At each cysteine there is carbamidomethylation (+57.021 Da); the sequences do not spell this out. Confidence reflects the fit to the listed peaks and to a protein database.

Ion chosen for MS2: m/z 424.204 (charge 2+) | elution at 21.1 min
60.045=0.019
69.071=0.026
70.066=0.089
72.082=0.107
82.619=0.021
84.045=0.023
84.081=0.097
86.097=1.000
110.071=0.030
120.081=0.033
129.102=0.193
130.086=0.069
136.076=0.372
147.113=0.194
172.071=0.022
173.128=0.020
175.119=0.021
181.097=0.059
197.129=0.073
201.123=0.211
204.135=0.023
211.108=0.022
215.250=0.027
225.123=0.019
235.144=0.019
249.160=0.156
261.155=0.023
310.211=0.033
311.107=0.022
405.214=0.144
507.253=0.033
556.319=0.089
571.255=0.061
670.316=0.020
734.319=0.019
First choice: IYM[+15.9949]YGGK (99%)
Modified residues: oxidation on M3; Calculated mass: 846.3946 Da; Share of listed intensity explained: 66%; Bond coverage: 5 of 6; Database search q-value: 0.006; Source protein: Attractin (ATRN, O75882); Location: 404-410; Organism: Homo sapiens; Precursor neutral mass: 846.393 Da
Peak annotations: 84.081 is immonium K-NH3, 86.097 is immonium L/I, 129.102 is y1-H2O, 130.086 is y1-NH3, 136.076 is immonium Y, 147.113 is y1, 204.135 is y2, 249.160 is a2, 261.155 is y3, 311.107 is internal YM[+15.9949], 571.255 is y5, 670.316 is y6-CH4SO, 734.319 is y6

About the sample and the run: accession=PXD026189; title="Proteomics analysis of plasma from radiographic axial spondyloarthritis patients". Taxonomy: Homo sapiens. Plasma proteomics of biologic-naive axial spondyloarthritis patients before and during treatment with the TNF inhibitor adalimumab, sampled at baseline, day 3-5, week 2 and week 14. Patients were classified as responders or non-responders by ASAS20 at week 14 to find markers of treatment effect and response. The sample: material: depleted plasma; treatment: adalimumab; clinical group: axial spondyloarthritis, non-responder. Digest: trypsin. The measurements were made on Q Exactive HF.